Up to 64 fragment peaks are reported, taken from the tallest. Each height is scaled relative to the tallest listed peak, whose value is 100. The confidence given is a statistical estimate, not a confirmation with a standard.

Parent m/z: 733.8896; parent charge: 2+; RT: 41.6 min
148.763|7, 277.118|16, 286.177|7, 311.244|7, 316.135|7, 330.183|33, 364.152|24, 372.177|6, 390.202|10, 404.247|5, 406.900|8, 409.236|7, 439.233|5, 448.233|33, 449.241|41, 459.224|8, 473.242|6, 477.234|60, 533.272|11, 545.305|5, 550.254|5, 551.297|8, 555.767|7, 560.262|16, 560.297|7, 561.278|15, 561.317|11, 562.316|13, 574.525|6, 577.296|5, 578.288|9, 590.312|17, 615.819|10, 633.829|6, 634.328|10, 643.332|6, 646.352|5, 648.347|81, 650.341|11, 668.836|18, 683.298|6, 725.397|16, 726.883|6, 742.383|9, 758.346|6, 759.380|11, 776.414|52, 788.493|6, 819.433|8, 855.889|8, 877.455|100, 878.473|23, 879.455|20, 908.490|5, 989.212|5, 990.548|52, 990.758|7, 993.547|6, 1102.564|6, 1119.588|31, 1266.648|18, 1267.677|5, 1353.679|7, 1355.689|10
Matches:
1. ISFELTQSIC[Carbamidomethyl]LR, probability 99%
Formula: C64H107N17O20S
Theoretical neutral mass: 1465.7599 Da
Precursor mass error: +3.2 ppm
Organism: Ovis aries
Neutral mass: 1465.765 Da
Order not shown by the fragments: C10-R12
Fragment annotation: {"877.455": "y7", "648.347": "y5", "477.234": "b4", "990.548": "y8", "776.414": "y6", "449.241": "a4", "330.183": "b3-H2O", "448.233": "y3", "1119.588": "y9", "364.152": "SFE internal", "1266.648": "y10", "668.836": "y11-NH3^2+", "590.312": "b5", "277.118": "FE internal", "759.380": "y6-NH3", "561.317": "y4", "390.202": "FEL internal", "819.433": "b7", "459.224": "b4-H2O", "551.297": "y9-H2O^2+", "1353.679": "y11", "560.297": "y9^2+", "1102.564": "y9-NH3", "633.829": "y10^2+", "439.233": "y7^2+"}

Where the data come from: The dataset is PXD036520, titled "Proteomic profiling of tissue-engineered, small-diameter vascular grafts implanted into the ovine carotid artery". The sample is from Ovis aries. Proteomic profiling of biodegradable small-diameter tissue-engineered vascular grafts explanted from the sheep carotid artery after long-term implantation, to find molecular signatures of graft remodelling or failure. Grafts are compared with intact contralateral carotid arteries from the same animals. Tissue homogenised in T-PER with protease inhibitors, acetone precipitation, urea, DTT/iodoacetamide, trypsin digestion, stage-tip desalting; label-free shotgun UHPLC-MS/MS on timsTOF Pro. The proteins were cleaved with trypsin. Analysis was carried out on timsTOF Pro.